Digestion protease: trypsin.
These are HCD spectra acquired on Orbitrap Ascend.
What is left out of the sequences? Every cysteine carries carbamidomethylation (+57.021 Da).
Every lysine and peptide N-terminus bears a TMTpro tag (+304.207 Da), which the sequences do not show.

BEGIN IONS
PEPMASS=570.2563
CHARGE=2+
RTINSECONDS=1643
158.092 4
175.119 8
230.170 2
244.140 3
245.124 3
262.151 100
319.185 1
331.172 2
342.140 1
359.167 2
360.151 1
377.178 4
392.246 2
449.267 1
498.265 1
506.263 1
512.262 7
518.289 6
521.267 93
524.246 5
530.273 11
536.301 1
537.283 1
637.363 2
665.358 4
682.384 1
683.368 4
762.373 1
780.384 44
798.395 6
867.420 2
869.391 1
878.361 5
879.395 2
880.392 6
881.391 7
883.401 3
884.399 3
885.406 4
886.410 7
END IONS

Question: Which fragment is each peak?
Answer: y1-NH3 158.092, y1 175.119, y2-H2O 244.140, y2-NH3 245.124, y2 262.151, y3-H2O 359.167, y3-NH3 360.151, y3 377.178, b1 392.246, b2 449.267, b3-H3PO4 518.289, precursor-H3PO4^2+ 521.267, y4 524.246, b4-H3PO4 665.358, b5-H3PO4 780.384, b6-H3PO4 867.420, b5 878.361

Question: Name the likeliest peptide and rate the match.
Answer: SGS[Phospho]FDSR (99%)

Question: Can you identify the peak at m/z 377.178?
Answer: Ion: y3. m/z: 377.178. Corresponds to the last 3 residues (DSR), charge 1+.